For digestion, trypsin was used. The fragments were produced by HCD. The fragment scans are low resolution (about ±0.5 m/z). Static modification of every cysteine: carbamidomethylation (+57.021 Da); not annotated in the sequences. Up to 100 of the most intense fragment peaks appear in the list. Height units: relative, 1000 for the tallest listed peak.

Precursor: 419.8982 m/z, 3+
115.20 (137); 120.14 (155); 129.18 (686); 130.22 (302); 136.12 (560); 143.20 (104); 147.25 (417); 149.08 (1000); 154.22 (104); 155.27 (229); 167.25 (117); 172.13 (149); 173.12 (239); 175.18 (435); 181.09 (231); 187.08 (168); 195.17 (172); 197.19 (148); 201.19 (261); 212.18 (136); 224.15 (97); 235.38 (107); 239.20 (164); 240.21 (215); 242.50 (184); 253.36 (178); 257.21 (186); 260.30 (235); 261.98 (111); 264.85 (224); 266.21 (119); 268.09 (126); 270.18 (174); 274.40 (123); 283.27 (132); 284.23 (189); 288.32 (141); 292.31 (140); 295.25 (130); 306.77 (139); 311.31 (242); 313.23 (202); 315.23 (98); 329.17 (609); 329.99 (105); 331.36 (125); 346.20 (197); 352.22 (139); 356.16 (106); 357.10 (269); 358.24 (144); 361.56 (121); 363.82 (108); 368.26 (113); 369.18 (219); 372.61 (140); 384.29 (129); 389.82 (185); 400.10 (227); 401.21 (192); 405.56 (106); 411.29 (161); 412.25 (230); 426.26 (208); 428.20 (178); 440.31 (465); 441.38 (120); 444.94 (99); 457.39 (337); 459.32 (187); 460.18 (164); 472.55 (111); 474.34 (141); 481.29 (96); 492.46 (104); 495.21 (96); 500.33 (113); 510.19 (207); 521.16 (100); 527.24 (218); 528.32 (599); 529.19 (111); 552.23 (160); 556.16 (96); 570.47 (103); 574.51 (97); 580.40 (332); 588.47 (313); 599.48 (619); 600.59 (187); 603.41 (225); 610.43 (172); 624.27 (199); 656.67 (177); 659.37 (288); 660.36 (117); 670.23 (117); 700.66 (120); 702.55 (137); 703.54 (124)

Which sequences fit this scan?
KAEQAAAEQALK
Confidence: secure, 99%

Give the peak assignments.
129.18 y1-H2O, 599.48 b6, 329.17 b3, 528.32 b5, 147.25 y1, 457.39 b4, 588.47 y5, 659.37 y6, 260.30 y2, 459.32 y4, 600.59 b6 M+1, 331.36 y3, 660.36 y6 M+1, 529.19 b5 M+1

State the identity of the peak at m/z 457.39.
The signal at m/z 457.39 corresponds to b4, namely the first 4 residues (KAEQ), charge 1+.